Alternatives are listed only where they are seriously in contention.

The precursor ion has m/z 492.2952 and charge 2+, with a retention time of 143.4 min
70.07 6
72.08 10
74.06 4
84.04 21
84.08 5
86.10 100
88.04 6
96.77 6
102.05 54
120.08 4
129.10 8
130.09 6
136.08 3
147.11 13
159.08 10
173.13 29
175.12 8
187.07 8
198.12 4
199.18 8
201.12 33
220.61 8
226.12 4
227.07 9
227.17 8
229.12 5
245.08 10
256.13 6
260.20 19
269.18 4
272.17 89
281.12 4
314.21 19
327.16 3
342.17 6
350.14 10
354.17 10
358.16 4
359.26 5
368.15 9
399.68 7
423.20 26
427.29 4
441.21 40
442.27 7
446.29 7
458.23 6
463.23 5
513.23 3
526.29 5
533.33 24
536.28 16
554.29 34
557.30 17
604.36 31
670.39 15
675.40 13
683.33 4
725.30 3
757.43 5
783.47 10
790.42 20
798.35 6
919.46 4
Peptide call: SLLLVADPR (0.85) / SLLIVADPR (0.10)
Modifications: none
Elemental formula: C44H78N12O13
Calculated mass: 982.5811 Da
Precursor mass error: -5.4 ppm
Bond coverage: 6 of 8
Residues whose order the peaks leave open: S1-L2, A6-D7
What each peak is for the leading candidate: 86.10: L/I immonium; 272.17: y2; 441.21: y4-NH3; 201.12: b2; 173.13: a2; 314.21: b3; 557.30: y5; 670.39: y6; 159.08: internal AD-CO; 783.47: y7; 72.08: V immonium; 187.07: internal AD; 220.61: y4-H2O^2; 227.17: internal LL; 175.12: y1; 199.18: internal LL-CO; 88.04: D immonium; 70.07: P immonium; 458.23: y4; 427.29: b4

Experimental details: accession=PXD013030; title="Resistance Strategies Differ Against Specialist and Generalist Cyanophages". The sample: organism: Synechococcus; treatment: cyanophage infection. Protein cleavage by trypsin. Measured on Q Exactive (HCD).